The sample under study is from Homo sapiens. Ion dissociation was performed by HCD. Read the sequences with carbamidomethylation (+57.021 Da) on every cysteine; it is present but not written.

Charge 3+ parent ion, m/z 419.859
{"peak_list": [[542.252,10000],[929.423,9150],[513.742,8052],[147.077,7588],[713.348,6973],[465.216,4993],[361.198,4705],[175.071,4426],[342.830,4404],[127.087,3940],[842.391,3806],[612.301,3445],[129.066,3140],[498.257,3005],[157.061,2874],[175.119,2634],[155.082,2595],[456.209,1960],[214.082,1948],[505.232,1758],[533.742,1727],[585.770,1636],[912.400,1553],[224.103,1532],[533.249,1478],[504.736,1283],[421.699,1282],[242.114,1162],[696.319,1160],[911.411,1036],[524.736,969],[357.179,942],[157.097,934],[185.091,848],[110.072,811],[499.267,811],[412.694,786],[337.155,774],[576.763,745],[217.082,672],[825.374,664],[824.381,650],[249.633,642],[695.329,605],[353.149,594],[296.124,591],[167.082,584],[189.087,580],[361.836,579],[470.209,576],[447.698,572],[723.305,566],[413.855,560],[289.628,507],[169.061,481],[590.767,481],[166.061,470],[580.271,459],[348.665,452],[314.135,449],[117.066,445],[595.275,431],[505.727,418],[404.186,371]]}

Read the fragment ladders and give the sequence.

The 3+ precursor ion, m/z 419.859, has neutral mass 1256.555 Da.

y ladder, read from the C-terminal end, beginning with water plus a proton (19.018):
y1 175.119: +156.101 = R
y2 361.198: +186.079 = W
y3 498.257: +137.059 = H
y4 612.301: +114.044 = N
y5 713.348: +101.047 = T
y6 842.391: +129.043 = E
y7 929.423: +87.032 = S
End of the y ladder to MH+: 328.14 = unidentified residues

That gives [328.14 Da]SETNHWR; these steps do not settle the rest.

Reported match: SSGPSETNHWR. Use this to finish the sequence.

The gap of 328.14 is SSGP, calculated 328.138.
Peptide mass: 1256.553 Da (calculated).

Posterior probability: 0.99
Ion assignments: 175.119 -> y1; 361.198 -> y2; 498.257 -> y3; 249.633 -> y3 2+; 612.301 -> y4; 713.348 -> y5; 357.179 -> y5 2+; 842.391 -> y6; 421.699 -> y6 2+; 929.423 -> y7; 465.216 -> y7 2+; 513.742 -> y8 2+; 342.830 -> y8 3+; 542.252 -> y9 2+; 361.836 -> y9 3+; 585.770 -> y10 2+; 175.071 -> b2; 595.275 -> y4-NH3; 696.319 -> y5-NH3; 348.665 -> y5-NH3 2+; 824.381 -> y6-H2O; 412.694 -> y6-H2O 2+; 911.411 -> y7-H2O; 912.400 -> y7-NH3; 456.209 -> y7-H2O 2+; 504.736 -> y8-H2O 2+; 505.232 -> y8-NH3 2+; 533.249 -> y9-H2O 2+; 533.742 -> y9-NH3 2+; 576.763 -> y10-H2O 2+; 157.061 -> b2-H2O; 214.082 -> b3-H2O; 147.077 -> a2; 413.855 -> precursor-H2O 3+; 127.087 -> GP-CO internal; 155.082 -> GP internal; 157.097 -> PS-CO internal; 167.082 -> PS-H2O internal; 185.091 -> PS internal; 189.087 -> SE-CO internal; 217.082 -> SE internal; 224.103 -> SGP-H2O internal; 242.114 -> SGP internal; 296.124 -> PSE-H2O internal; 314.135 -> PSE internal; 110.072 -> Imm-H